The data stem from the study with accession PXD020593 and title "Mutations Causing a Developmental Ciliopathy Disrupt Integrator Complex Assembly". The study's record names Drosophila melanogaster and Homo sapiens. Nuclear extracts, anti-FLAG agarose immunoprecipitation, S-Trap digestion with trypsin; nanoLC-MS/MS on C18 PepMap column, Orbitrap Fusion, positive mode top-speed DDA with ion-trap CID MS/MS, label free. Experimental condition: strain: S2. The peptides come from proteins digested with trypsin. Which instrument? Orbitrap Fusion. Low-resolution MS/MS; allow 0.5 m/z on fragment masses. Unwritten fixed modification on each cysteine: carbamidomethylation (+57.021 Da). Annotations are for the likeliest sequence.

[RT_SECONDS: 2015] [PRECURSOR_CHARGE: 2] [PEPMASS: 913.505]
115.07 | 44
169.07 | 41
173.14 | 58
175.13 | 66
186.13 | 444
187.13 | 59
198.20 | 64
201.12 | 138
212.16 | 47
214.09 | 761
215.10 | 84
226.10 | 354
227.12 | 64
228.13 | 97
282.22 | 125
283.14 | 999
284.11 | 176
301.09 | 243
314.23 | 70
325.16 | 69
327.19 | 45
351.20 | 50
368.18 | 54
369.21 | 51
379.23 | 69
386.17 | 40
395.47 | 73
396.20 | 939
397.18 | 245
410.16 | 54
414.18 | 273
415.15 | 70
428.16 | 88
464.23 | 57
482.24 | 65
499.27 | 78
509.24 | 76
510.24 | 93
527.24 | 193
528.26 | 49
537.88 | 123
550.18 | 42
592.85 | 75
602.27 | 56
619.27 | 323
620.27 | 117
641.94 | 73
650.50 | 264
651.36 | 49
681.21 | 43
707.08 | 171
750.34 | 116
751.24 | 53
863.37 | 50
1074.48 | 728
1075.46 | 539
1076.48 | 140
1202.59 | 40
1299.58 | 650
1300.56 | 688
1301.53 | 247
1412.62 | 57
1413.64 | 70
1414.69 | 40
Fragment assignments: 175.13 is y1 | 186.13 is a2 | 214.09 is b2 | 283.14 is b3-H2O | 301.09 is b3 | 386.17 is a4 | 396.20 is b4-H2O | 414.18 is b4 | 415.15 is b4 iso1 | 499.27 is a5 | 509.24 is b5-H2O | 510.24 is b5-NH3 | 527.24 is b5 | 528.26 is b5 iso1 | 537.88 is y9^2+ | 602.27 is y5-NH3 | 619.27 is y5 | 620.27 is y5 iso1 | 650.50 is y11^2+ | 707.08 is y12^2+ | 750.34 is y6 | 751.24 is y6 iso1 | 863.37 is y7 | 1074.48 is y9 | 1075.46 is y9 iso1 | 1202.59 is y10 | 1299.58 is y11 | 1412.62 is y12
ID: NVSILPQPNLMPSFIR
Reliability: 99%
Modifications: none | Elemental formula: C83H136N22O22S | Monoisotopic mass: 1824.9920 Da | Neutral mass: 1824.995 Da | Order not shown by the fragments: N1-V2, P8-N9, P12-I15